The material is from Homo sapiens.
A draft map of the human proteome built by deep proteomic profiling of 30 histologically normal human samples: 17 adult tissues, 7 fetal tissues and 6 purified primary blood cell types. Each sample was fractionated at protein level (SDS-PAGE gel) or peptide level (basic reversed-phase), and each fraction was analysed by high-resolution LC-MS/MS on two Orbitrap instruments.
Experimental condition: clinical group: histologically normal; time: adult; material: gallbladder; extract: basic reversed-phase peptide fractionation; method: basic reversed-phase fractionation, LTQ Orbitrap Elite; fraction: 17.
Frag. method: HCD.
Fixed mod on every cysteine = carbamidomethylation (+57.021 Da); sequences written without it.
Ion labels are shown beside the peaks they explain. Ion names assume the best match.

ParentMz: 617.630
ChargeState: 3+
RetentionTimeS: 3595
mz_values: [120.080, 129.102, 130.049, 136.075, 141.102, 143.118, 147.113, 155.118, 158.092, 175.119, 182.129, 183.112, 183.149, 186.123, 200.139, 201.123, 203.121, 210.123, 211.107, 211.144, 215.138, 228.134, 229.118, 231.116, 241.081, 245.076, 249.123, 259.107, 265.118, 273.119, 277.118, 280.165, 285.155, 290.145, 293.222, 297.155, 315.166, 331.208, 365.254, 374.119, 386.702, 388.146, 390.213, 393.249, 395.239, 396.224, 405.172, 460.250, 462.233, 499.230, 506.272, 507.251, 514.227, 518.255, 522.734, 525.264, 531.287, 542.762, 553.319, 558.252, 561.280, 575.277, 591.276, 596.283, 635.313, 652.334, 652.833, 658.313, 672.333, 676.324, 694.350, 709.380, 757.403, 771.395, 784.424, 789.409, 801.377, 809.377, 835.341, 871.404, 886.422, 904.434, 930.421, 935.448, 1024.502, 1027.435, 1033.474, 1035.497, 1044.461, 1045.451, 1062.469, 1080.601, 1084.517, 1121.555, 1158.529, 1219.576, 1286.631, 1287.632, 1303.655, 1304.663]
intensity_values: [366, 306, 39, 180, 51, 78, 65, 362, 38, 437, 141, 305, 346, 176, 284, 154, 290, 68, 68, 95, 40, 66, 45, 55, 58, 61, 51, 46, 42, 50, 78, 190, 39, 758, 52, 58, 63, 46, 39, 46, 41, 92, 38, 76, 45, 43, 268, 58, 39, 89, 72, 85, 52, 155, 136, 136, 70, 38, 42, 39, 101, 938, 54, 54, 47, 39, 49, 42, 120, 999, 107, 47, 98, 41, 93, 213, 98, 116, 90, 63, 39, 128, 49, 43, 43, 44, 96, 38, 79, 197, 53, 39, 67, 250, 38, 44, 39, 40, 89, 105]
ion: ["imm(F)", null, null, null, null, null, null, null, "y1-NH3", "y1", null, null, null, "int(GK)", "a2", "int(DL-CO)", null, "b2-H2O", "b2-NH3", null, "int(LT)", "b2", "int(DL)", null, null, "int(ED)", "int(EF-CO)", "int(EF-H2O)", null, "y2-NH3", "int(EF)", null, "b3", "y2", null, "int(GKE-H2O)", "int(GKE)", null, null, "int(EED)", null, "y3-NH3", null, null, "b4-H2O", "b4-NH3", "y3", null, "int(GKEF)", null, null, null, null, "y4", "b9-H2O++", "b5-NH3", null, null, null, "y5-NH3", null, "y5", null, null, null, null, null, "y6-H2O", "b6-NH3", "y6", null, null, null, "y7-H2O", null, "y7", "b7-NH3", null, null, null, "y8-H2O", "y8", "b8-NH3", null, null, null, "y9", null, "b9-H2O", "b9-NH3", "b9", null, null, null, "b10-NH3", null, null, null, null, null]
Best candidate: QVGKEFEEDLTGIDDR
Assignment confidence: 99%
Bonds covered: 11 of 15 | Protein match: Retinol-binding protein 1 (RBP1, P09455) | Position in protein: 66-81 | Neutral mass: 1849.868 Da